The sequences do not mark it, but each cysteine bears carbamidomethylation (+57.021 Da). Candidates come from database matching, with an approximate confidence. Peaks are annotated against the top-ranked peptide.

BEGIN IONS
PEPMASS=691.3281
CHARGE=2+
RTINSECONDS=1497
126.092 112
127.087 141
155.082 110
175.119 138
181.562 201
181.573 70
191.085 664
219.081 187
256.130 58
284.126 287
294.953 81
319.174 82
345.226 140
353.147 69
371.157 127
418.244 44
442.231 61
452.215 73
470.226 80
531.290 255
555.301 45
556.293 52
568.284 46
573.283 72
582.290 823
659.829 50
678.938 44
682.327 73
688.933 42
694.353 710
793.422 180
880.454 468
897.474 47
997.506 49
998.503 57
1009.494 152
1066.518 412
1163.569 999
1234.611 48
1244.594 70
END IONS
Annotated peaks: 1163.569: y10, 582.290: y10²⁺, 694.353: y5, 191.085: a2, 880.454: y7, 1066.518: y9, 284.126: PGE internal, 531.290: y4, 219.081: b2, 793.422: y6, 1009.494: y8, 345.226: y2, 175.119: y1, 371.157: PGES internal, 126.092: imm(K(ac)-NH3), 155.082: b2-CH4SO, 470.226: PGESV internal, 682.327: precursor-H2O²⁺, 573.283: y10-H2O²⁺, 1234.611: y11
Rank 1: M[+15.9949]APGESVYGEK[+42.0106]R
Probability correct: 99%
Mods: oxidation on M1 and acetylation on K11
Calculated monoisotopic mass: 1380.6344 Da
Precursor mass error: +5.3 ppm
Matched intensity: 81%
Bonds covered: 10 of 11
Source protein: rRNA 2'-O-methyltransferase fibrillarin (NOP1, P15646)
Stretches of unproven order: G9-E10

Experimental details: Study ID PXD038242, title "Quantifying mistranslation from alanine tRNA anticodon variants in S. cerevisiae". The sample analysed here came from Saccharomyces cerevisiae. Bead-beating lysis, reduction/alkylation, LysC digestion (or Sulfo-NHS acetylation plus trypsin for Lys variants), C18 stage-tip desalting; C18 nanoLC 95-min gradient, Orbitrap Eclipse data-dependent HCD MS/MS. Sample conditions: material: cells; medium: medium lacking leucine and uracil. Protease: trypsin. Spectra from Orbitrap Eclipse, fragmentation method HCD.